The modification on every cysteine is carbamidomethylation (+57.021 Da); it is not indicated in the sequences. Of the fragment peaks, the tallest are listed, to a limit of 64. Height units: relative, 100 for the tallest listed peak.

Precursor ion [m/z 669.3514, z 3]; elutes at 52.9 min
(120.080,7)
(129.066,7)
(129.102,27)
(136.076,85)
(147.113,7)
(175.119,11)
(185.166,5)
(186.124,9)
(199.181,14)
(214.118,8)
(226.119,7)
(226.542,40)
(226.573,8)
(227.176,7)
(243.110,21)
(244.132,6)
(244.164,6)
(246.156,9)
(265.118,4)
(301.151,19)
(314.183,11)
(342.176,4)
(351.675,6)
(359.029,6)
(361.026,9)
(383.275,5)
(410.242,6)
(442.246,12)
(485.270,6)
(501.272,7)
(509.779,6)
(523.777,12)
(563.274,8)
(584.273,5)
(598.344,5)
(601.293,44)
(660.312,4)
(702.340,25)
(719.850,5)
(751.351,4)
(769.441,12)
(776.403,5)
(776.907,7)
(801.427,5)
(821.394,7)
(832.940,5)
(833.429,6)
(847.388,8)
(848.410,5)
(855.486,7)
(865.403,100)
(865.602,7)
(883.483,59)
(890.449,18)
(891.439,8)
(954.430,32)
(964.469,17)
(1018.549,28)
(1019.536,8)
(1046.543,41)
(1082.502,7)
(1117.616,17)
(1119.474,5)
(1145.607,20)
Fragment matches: 147.113 -> y1; 563.274 -> y6; 954.430 -> y9; 1082.502 -> y10; 719.850 -> y13^2; 776.403 -> y14^2; 832.940 -> y15^2; 129.066 -> b2; 243.110 -> b3; 342.176 -> b4; 129.102 -> y1-H2O; 314.183 -> a4; 120.080 -> F immonium; 776.907 -> y14^2 13C
Peptide candidates:
- GANVLLLDKQPFM(ox)GGNSTK 0.90
Chemical formula: C87H144N24O28S
Mass error: +1.1 ppm
Intensity explained: 16%
Bonds covered: 9 of 18
Protein: fumarate reductase (NADH) (FOMPIDRAFT_1025451, S8FCR1)
Observed mass: 2005.032 Da
Order not shown by the fragments: G1-A2, L7-K9, P11-M13, G14-T18

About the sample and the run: Sample source (organism): Fomitopsis pinicola. Shotgun proteomics compared the brown-rot fungus Fomitopsis pinicola grown in solid-state culture on pine wood under normoxia (air) and anoxia (nitrogen). The aim was to characterise the molecular changes, including wood-degrading enzymes, induced by each atmosphere. Proteins were digested with trypsin. Instrument = Orbitrap Exploris 480.